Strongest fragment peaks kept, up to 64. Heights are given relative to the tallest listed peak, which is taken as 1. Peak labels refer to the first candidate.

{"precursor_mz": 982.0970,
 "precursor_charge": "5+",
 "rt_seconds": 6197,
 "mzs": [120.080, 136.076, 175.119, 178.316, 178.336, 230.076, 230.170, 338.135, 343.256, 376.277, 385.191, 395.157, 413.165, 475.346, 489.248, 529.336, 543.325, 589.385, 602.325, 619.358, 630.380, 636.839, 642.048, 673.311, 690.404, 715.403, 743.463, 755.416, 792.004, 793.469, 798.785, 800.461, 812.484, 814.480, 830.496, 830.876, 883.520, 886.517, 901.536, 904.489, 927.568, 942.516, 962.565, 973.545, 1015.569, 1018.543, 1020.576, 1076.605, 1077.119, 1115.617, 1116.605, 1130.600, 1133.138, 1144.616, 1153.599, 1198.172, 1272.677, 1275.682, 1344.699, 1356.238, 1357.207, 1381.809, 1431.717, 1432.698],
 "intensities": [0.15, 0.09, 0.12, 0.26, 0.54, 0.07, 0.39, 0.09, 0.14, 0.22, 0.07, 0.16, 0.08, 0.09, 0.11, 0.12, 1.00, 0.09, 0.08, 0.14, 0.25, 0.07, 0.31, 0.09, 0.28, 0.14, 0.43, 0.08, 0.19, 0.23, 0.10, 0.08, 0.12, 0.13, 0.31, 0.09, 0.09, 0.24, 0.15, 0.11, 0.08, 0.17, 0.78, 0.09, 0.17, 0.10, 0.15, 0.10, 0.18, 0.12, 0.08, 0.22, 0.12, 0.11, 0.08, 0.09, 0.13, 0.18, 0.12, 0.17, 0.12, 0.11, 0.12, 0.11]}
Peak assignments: 175.119 = y1, 230.076 = internal ND, 230.170 = whole tag, 343.256 = b1, 529.336 = b2, 543.325 = y5, 630.380 = b3, 642.048 = y13+++, 743.463 = b4, 755.416 = y7, 792.004 = y10++, 798.785 = y17+++, 812.484 = b5-H2O, 830.496 = b5, 883.520 = b6-H2O, 901.536 = b6, 904.489 = y20+++, 962.565 = y13++, 1015.569 = b7, 1076.605 = y15++, 1130.600 = b8, 1356.238 = y20++
Best hit: (+229.16)-LWTLSANDM(+15.99)EDDSMDLIDSDELLDPEDLK(+229.16)K(+229.16)PDPASLR
Confidence: low, 45%
Not ruled out: (+229.16)-LWTLSANDMEDDSM(+15.99)DLIDSDELLDPEDLK(+229.16)K(+229.16)PDPASLR [low, 45%]
From protein: Anamorsin (CIAPIN1, Q6FI81); Taxon: Homo sapiens; Observed mass: 4905.449 Da
Probably co-isolated: (+229.16)-FLEAPVSGNQQLSNDGMLVILAAGDR (3+, m/z 982.18): 602.325 = y6, 690.404 = b4, 814.480 = y8, 886.517 = b6, 1115.617 = y11, 1144.616 = b9, 1272.677 = b10, 1344.699 = y13, 1431.717 = y14

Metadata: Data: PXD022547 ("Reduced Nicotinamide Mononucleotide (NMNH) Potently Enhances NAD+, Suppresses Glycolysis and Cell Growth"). Sample species: Homo sapiens. The peptides come from proteins digested with trypsin. Instrument = Orbitrap Fusion Lumos; fragmentation = HCD.